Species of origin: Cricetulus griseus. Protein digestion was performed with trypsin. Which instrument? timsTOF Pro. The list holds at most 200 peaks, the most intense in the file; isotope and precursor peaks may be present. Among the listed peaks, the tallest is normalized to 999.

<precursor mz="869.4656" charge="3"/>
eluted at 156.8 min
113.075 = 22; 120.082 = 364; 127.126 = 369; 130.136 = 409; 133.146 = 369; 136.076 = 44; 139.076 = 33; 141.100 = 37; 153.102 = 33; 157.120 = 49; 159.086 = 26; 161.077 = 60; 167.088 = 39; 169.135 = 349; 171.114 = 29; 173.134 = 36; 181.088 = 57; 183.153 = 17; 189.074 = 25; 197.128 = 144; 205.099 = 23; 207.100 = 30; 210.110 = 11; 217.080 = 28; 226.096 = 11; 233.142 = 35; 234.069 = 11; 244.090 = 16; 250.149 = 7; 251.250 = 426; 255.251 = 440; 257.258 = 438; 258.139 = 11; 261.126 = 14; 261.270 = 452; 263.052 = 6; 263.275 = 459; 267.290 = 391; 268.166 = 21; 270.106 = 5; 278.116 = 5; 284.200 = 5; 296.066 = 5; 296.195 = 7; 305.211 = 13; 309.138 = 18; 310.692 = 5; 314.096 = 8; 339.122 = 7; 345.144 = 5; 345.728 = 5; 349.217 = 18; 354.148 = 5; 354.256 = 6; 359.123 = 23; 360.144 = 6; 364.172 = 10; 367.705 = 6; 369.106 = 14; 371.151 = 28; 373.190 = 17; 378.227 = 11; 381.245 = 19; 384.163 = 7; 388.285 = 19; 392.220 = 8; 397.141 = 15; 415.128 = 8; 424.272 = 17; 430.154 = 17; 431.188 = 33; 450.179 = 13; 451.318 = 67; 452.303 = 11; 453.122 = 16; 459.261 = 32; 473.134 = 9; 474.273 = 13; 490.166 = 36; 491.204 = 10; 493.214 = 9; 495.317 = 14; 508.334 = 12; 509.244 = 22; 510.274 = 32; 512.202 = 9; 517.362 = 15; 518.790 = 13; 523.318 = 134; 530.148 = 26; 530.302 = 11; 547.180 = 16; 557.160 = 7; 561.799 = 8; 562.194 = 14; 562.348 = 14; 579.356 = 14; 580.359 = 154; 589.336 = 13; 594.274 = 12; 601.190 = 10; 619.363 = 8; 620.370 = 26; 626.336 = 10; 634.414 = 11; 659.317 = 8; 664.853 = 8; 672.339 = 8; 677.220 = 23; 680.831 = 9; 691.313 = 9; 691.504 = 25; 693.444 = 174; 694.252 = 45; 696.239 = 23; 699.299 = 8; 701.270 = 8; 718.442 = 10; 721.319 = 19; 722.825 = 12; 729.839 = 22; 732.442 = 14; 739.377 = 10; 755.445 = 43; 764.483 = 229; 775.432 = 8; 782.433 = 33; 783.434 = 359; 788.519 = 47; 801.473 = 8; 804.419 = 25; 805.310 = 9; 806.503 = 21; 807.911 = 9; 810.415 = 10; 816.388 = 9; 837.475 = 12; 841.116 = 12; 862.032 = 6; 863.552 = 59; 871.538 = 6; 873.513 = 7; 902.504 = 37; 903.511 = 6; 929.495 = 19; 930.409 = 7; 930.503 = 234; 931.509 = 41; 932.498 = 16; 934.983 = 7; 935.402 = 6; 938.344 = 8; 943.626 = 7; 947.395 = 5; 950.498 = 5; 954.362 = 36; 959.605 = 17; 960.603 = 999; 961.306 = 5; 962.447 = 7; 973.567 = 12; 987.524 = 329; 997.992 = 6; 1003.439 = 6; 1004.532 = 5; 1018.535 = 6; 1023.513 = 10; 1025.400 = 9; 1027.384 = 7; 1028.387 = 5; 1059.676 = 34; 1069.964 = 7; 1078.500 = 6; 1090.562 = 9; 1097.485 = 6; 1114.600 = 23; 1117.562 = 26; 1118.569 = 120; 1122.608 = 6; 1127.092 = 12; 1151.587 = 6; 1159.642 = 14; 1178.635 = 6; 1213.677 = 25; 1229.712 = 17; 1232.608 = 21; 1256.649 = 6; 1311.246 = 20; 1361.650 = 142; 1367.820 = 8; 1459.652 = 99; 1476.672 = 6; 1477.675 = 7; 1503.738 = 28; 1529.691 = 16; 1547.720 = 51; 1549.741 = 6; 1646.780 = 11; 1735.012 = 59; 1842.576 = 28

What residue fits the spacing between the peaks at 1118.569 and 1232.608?
The two peaks differ by 114.039; this matches asparagine (N), residue mass 114.043.

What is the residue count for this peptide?
Peptide length = 18 residues.

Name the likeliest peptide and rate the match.
(tmtpro)-FAPYFGMNEDAVPVAIEK(tmtpro) (confidence 0.99)

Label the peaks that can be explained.
120.082 (immonium F), 127.126 (reporter ion), 130.136 (reporter ion), 133.146 (reporter ion), 136.076 (immonium Y), 169.135 (internal VP-CO), 171.114 (internal AV), 197.128 (internal VP), 205.099 (internal FG), 244.090 (internal NE), 268.166 (internal AVP), 296.195 (internal VPV), 430.154 (internal NEDA), 450.179 (internal FGMN), 451.318 (y1), 523.318 (b2), 562.348 (y2-H2O), 580.359 (y2), 620.370 (b3), 693.444 (y3), 755.445 (a4), 764.483 (y4), 783.434 (b4), 863.552 (y5), 902.504 (a5), 903.511 (a5 isotope), 930.503 (b5), 931.509 (b5 isotope), 960.603 (y6), 987.524 (b6), 1059.676 (y7), 1118.569 (b7), 1232.608 (b8), 1361.650 (b9), 1459.652 (b10-NH3), 1476.672 (b10), 1477.675 (b10 isotope), 1529.691 (b11-H2O), 1547.720 (b11), 1646.780 (b12)

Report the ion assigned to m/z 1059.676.
The identity of the m/z 1059.676 peak is y7: the last 7 residues (VPVAIEK), charge 1+.

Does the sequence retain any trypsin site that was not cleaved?
No site was missed.

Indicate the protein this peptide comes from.
Carboxylic ester hydrolase (LOC100769145, A0A9J7FJ68), residues 405 to 422.

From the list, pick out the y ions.
y1, y2, y3, y4, y5, y6 and y7.